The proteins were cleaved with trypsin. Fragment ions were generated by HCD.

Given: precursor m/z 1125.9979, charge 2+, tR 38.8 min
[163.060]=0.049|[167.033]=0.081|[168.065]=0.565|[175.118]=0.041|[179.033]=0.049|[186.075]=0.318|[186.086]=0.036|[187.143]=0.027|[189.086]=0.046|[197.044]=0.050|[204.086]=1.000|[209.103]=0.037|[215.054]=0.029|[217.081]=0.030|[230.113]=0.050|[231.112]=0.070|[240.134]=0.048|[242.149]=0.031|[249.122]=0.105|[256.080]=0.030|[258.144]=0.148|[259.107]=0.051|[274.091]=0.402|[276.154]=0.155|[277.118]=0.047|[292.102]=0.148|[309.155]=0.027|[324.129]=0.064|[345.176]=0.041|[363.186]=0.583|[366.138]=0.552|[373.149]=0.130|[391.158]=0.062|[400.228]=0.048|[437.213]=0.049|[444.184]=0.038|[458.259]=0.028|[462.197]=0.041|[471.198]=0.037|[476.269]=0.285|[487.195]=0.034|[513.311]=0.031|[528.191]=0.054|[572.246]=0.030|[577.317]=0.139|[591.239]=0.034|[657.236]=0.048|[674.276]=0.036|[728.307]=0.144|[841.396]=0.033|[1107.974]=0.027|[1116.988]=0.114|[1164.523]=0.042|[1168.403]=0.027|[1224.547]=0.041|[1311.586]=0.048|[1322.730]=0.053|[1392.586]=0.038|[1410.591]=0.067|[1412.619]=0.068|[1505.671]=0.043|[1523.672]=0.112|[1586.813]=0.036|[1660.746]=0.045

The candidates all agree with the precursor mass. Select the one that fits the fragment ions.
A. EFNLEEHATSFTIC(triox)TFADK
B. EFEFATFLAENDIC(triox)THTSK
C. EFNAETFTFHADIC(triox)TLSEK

C; EFNAETFTFHADIC(triox)TLSEK. Matching the b and y ions to the spectrum gives 2 for A, 1 for B and 16 for C.

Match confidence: very likely
Explained peaks: 249.122 -> a2 | 258.144 -> y2-H2O | 259.107 -> b2-H2O | 276.154 -> y2 | 277.118 -> b2 | 324.129 -> internal-HAD | 345.176 -> y3-H2O | 363.186 -> y3 | 373.149 -> b3-H2O | 391.158 -> b3 | 437.213 -> internal-HADI | 444.184 -> b4-H2O | 458.259 -> y4-H2O | 462.197 -> b4 | 471.198 -> internal-FHAD | 476.269 -> y4 | 577.317 -> y5 | 591.239 -> b5 | 674.276 -> b6-H2O | 728.307 -> y6 | 841.396 -> y7 | 1116.988 -> parent-H2O++ | 1164.523 -> y10 | 1311.586 -> y11 | 1392.586 -> b12-H2O | 1410.591 -> b12 | 1412.619 -> y12 | 1505.671 -> b13-H2O | 1523.672 -> b13 | 1660.746 -> y14